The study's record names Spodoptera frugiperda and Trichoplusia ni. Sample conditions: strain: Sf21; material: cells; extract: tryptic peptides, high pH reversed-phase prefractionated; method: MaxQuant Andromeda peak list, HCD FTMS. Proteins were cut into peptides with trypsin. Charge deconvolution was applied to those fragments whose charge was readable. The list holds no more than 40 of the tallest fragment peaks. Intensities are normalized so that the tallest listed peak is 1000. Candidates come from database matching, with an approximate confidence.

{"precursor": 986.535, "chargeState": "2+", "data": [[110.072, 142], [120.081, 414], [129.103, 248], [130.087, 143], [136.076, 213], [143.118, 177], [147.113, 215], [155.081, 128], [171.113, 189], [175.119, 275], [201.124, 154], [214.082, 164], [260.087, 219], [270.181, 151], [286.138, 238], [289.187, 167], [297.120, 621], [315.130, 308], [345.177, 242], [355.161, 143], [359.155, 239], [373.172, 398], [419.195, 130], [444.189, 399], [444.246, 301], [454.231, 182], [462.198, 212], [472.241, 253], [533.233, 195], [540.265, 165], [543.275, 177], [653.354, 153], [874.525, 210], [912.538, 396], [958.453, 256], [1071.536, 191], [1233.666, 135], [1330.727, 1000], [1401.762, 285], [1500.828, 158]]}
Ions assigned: {"147.113": "y1+ +K", "912.538": "y8+", "1233.666": "y11+ +GYT", "1330.727": "y12+ +P", "1401.762": "y13+ +A", "1500.828": "y14+ +V", "359.155": "b4+", "472.241": "b5+ +I", "129.103": "y1-H2O+", "130.087": "y1-NH3+", "454.231": "b5-H2O+", "444.246": "a5+", "260.087": "int(SDG)", "270.181": "int(GIV)", "286.138": "int(DGI)", "373.172": "int(SDGI)", "419.195": "int(PGYT)", "540.265": "int(PEALE)", "653.354": "int(PEALEI)", "136.076": "Y immonium"}
Rank 1: VSDGIVAPGYTPEALEILK
Certainty: highly likely, 90%
Next best: none in contention
Formula: C90H146N20O29; Theoretical neutral mass: 1971.0565 Da; Backbone bonds with an ion: 7 of 18; Peptide ends: one end was not made by the enzyme